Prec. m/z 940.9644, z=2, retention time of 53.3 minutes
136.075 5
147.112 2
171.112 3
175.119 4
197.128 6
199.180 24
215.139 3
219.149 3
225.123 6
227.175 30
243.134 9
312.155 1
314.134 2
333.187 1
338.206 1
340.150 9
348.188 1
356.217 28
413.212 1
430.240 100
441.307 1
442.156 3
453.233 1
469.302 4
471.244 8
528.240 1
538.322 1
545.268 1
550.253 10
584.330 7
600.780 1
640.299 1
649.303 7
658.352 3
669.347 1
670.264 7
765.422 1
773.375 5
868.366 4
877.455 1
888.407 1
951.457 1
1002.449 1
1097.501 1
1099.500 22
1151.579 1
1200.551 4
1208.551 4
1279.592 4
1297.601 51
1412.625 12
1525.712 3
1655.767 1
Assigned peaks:
- 175.119: y1
- 333.187: y3
- 430.240: y4
- 545.268: y5
- 658.352: y6
- 773.375: y7
- 888.407: y8
- 1002.449: y9
- 1099.500: y10
- 550.253: y10^2+
- 1200.551: y11
- 600.780: y11^2+
- 1297.601: y12
- 649.303: y12^2+
- 1412.625: y13
- 1525.712: y14
- 227.175: b2
- 356.217: b3
- 469.302: b4
- 584.330: b5
- 413.212: y4-NH3
- 528.240: y5-NH3
- 1279.592: y12-H2O
- 640.299: y12-H2O^2+
- 338.206: b3-H2O
- 199.180: a2
- 441.307: a4
- 215.139: int(LE-CO)
- 225.123: int(LE-H2O)
- 243.134: int(LE)
- 314.134: int(DPT)
- 442.156: int(PNDD)
- 471.244: int(LELD)
- 670.264: int(PNDDLD)
Top hit: LLELDPTPNDDLDPGTR (prob. 0.99)
Mods: none
Calculated mass: 1879.9163 Da
Precursor mass error: -1.1 ppm
Backbone bonds with an ion: 14 of 16
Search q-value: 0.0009
Source protein: Cathelicidin-2 (CATHL2, P19660)
Species: Bos taurus
Residues the ladder does not order: G15-T16

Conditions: The proteins had been digested by trypsin. Acquired on Q Exactive HF.